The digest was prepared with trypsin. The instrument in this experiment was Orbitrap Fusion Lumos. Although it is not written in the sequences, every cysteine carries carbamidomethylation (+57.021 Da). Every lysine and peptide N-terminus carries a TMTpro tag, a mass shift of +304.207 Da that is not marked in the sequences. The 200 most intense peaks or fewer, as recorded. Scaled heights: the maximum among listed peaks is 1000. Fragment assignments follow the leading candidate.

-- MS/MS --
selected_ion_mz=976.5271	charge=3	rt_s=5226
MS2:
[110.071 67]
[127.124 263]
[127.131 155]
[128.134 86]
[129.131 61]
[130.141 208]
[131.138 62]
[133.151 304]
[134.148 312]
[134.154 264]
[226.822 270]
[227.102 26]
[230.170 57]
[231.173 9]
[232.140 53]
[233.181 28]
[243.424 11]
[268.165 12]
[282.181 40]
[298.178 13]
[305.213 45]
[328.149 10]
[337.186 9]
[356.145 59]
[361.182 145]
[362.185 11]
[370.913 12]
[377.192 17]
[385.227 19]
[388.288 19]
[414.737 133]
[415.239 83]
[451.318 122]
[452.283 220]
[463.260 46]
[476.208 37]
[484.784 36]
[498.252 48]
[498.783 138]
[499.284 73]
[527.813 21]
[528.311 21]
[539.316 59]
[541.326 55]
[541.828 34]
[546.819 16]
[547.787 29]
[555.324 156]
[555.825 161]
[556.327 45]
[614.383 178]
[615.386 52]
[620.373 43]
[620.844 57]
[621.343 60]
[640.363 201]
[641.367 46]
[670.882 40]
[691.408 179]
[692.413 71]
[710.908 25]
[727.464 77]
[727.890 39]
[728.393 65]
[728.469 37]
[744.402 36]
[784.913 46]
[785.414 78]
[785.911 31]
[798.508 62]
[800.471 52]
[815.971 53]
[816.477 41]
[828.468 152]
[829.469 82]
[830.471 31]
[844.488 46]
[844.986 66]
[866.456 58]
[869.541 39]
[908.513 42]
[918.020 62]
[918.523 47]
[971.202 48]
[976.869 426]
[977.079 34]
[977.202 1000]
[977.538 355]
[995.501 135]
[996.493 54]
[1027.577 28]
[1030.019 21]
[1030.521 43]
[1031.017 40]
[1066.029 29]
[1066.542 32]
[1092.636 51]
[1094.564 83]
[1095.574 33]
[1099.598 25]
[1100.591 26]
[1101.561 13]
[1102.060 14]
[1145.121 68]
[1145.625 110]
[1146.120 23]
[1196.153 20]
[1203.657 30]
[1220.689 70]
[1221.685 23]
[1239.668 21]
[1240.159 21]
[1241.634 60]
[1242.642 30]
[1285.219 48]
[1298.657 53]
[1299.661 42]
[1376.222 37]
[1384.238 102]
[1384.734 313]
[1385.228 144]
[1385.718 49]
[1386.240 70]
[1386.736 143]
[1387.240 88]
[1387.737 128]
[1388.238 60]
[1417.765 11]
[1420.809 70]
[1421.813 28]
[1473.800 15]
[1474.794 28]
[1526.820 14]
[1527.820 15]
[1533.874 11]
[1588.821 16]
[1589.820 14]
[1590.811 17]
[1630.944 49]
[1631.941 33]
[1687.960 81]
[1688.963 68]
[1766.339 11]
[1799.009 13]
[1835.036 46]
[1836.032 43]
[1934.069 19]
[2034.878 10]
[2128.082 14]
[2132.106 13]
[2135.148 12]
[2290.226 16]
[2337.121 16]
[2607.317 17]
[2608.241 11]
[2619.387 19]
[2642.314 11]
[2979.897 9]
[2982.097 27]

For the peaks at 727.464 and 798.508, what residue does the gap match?
A gap of 71.044 fits alanine (A), residue mass 71.037.

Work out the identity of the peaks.
- 451.32: y(1) +K
- 614.38: y(2) +Y
- 727.46: y(3) +I
- 798.51: y(4) +A
- 869.54: y(5) +A
- 1099.60: y(7) +DD
- 1473.80: y(11)
- 1588.82: y(12) +D
- 452.28: b(1) +F
- 620.37: b(3) +PA
- 691.41: b(4) +A
- 828.47: b(5) +H
- 414.74: b(5)++
- 463.26: b(6)++ +P
- 498.78: b(7)++ +A
- 555.32: b(8)++ +L
- 620.84: b(9)++ +M
- 727.89: b(11)++ +VD
- 784.91: b(13)++ +GG
- 1030.02: b(17)++
- 728.39: y(11)-H2O++
- 800.47: a(5)
- 282.18: int. PAL
- 377.19: int. PAAH
- 415.24: int. ALMV
- 110.07: imm. H
- 305.21: intact tag
- 127.12: reporter
- 127.13: reporter
- 128.13: reporter
- 129.13: reporter
- 130.14: reporter
- 131.14: reporter
- 133.15: reporter
- 134.15: reporter
- 134.15: reporter
- 499.28: b(7)++ M+1
- 555.83: b(8)++ M+1
- 556.33: b(8)++ M+2
- 615.39: y(2) M+1
- 621.34: b(9)++ M+1
- 692.41: b(4) M+1
- 728.47: y(3) M+1
- 785.41: b(13)++ M+1
- 785.91: b(13)++ M+2
- 829.47: b(5) M+1
- 830.47: b(5) M+2
- 1030.52: b(17)++ M+1
- 1031.02: b(17)++ M+2
- 1589.82: y(12) M+1
- 1590.81: y(12) M+2

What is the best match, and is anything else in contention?
FPAAHPALMVDGGLFDDAAIYK
Estimated confidence: confident, 99%

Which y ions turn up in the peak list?
y1, y2, y3, y4, y5, y7, y11 and y12.

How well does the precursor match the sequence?
Using the theoretical m/z of 976.5256, one obtains an error of +1.6 ppm.

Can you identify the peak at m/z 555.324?
The annotation at m/z 555.324 is b(8)++, which stands for the first 8 residues (FPAAHPAL), charge 2+.

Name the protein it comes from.
Selenide, water dikinase (selD, Q6MK42), residues 35 to 56.